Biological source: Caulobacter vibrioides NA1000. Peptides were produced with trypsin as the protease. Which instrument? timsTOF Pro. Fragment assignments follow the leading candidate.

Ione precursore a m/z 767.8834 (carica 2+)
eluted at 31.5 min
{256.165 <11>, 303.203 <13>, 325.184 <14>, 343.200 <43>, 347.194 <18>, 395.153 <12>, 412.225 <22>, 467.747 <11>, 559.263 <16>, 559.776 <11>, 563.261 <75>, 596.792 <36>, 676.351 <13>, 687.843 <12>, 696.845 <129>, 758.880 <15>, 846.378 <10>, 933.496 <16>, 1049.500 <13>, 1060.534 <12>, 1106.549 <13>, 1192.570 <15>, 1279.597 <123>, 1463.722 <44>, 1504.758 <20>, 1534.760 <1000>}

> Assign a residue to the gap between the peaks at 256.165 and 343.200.
With a residue mass of 87.032, serine (S) matches the gap of 87.035.

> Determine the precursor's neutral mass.
With 1.00728 as the proton mass, (m/z − 1.00728) × 2 = 1533.752 Da.

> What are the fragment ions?
347.194 -> y3 +AEK, 563.261 -> y5 +SE, 676.351 -> y6 +L, 933.496 -> y8 +KE, 1192.570 -> y11 +SGD, 596.792 -> y11^2, 1279.597 -> y12 +S, 696.845 -> y13^2 +L, 1463.722 -> y14 +A, 256.165 -> b3 +AAL, 343.200 -> b4 +S, 687.843 -> y13-H2O^2, 325.184 -> b4-H2O, 412.225 -> b5-H2O, 758.880 -> precursor-H2O^2, 1534.760 -> precursor

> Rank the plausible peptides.
AALSSGDKELSEAEK (confident)

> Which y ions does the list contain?
y3, y5, y6, y8, y11, y12, y13 and y14.

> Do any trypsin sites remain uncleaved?
The chain stayed uncut after K8, which makes 1.

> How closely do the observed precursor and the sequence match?
Using the theoretical m/z of 767.8834, one obtains an error of 0.0 ppm.